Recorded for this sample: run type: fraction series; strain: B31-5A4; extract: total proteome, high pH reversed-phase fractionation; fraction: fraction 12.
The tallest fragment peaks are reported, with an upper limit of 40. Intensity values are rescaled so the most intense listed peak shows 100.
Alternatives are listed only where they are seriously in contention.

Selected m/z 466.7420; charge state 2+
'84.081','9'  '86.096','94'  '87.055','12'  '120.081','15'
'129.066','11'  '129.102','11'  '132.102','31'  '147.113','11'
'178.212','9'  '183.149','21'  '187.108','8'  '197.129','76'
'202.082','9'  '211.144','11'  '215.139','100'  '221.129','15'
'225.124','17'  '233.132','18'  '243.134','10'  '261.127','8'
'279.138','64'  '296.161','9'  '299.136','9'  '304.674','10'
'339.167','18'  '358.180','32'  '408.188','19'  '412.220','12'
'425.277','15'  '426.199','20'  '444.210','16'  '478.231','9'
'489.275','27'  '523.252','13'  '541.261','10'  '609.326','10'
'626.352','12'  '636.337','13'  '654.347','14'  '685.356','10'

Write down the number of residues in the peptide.
Number of residues: 8.

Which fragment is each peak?
y_1 +I = 132.102, y_2 +M[+15.9949] = 279.138, y_4 +PI = 489.275, b_2 +EI = 243.134, b_4 +NS = 444.210, b_5 +P = 541.261, b_6 +I = 654.347, y_2-H2O = 261.127, y_4-CH4SO = 425.277, b_2-H2O = 225.124, b_3-H2O = 339.167, b_4-H2O = 426.199, b_5-H2O = 523.252, b_6-H2O = 636.337, a_2 = 215.139, a_6 = 626.352, int. PI-CO = 183.149, int. NS = 202.082, int. PI = 211.144, int. NSP = 299.136, int. PIM[+15.9949] = 358.180, int. INSP = 412.220, imm. L/I = 86.096, imm. N = 87.055

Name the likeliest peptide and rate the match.
EINSPIM[+15.9949]I
ID confidence: 99%

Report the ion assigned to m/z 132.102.
Ion y_1 is the peak at m/z 132.102: the last residue (I), charge 1+.

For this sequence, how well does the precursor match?
The theoretical m/z is 466.7415, which gives an error of +1.0 ppm.

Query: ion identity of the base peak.
Peak at m/z 215.139, assigned a_2: the first 2 residues (EI), charge 1+, minus CO.

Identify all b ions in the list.
b2, b4, b5 and b6.